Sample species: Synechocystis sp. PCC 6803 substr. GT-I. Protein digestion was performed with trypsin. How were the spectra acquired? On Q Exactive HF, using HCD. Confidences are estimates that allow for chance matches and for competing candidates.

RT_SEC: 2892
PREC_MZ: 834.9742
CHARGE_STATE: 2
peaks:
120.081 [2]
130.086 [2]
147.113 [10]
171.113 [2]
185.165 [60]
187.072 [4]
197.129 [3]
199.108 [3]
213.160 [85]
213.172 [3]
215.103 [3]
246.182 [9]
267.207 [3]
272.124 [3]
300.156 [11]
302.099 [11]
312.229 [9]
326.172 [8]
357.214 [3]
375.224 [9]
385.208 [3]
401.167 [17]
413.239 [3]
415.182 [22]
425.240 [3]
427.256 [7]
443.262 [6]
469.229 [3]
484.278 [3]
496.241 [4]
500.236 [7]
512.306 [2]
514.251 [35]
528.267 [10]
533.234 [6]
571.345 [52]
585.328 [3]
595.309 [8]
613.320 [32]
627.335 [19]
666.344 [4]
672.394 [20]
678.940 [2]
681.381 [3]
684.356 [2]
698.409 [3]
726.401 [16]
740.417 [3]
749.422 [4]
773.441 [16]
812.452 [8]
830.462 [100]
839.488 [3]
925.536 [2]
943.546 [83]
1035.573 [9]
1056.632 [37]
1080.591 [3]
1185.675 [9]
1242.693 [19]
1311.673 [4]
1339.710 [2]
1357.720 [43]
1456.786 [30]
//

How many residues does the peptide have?
16 residues in total.

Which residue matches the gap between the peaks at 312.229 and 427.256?
Gap: 115.027 | Match: aspartate (D) | Residue mass: 115.027

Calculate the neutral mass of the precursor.
The m/z less the proton mass (1.00728), all multiplied by 2, is 1667.934 Da.

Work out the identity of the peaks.
147.113 (y1 +K) | 246.182 (y2 +V) | 375.224 (y3 +E) | 571.345 (y5 +PV) | 672.394 (y6 +T) | 773.441 (y7 +T) | 830.462 (y8 +G) | 943.546 (y9 +I) | 1056.632 (y10 +I) | 1185.675 (y11 +E) | 1242.693 (y12 +G) | 1357.720 (y13 +D) | 1456.786 (y14 +V) | 213.160 (b2 +IV) | 312.229 (b3 +V) | 427.256 (b4 +D) | 484.278 (b5 +G) | 613.320 (b6 +E) | 726.401 (b7 +I) | 839.488 (b8 +I) | 130.086 (y1-NH3) | 357.214 (y3-H2O) | 812.452 (y8-H2O) | 925.536 (y9-H2O) | 1339.710 (y13-H2O) | 595.309 (b6-H2O) | 1080.591 (b11-H2O) | 185.165 (a2) | 585.328 (a6) | 698.409 (a7) | 171.113 (int IG) | 187.072 (int GE) | 197.129 (int PV) | 199.108 (int TP) | 215.103 (int VD) | 272.124 (int VDG) | 300.156 (int GEI) | 302.099 (int DGE) | 326.172 (int PVE) | 401.167 (int VDGE) | 413.239 (int GEII) | 415.182 (int DGEI) | 425.240 (int PVEV)

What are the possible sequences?
1. IVVDGEIIGTTPVEVK | 99%